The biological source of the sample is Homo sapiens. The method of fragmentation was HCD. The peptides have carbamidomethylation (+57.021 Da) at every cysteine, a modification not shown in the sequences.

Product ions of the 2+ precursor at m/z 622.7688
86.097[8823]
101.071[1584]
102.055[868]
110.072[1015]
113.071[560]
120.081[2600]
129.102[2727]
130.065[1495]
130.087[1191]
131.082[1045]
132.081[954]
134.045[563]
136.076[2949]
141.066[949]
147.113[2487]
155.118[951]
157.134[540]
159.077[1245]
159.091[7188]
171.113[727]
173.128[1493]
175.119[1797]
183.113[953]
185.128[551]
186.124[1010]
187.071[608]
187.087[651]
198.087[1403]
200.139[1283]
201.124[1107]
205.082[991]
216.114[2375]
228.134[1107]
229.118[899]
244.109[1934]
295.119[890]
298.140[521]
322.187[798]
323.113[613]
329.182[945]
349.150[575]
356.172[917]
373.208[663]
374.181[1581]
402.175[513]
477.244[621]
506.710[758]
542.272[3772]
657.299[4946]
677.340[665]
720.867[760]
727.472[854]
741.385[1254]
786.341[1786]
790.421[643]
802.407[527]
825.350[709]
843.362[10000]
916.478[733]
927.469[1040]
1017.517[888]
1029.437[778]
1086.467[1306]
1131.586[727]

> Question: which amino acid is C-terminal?
R (arginine).

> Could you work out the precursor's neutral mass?
Computed: 1243.523 Da. Method: (m/z − 1.00728) × 2.

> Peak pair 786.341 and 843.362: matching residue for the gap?
Measured gap 57.021 versus residue mass 57.021: a match to glycine (G).

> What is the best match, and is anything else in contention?
GTGWGEN[Deamidated]GYFR - 99%

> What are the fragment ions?
102.055: Imm-E
120.081: Imm-F
131.082: a2
136.076: Imm-Y
141.066: b2-H2O
159.077: b2
159.091: Imm-W
175.119: y1
187.071: int GE
198.087: b3-H2O
216.114: int GW-CO
244.109: int GW
322.187: y2
374.181: a4
402.175: b4
506.710: y8-NH3(2+)
542.272: y4
657.299: y5
786.341: y6
825.350: y7-H2O
843.362: y7
1029.437: y8
1086.467: y9

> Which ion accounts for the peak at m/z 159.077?
mz=159.077; ion=b2; description=the first 2 residues (GT), charge 1+

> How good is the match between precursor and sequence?
Using the theoretical m/z of 622.7702, one obtains an error of -2.2 ppm.

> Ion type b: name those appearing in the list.
b2 and b4.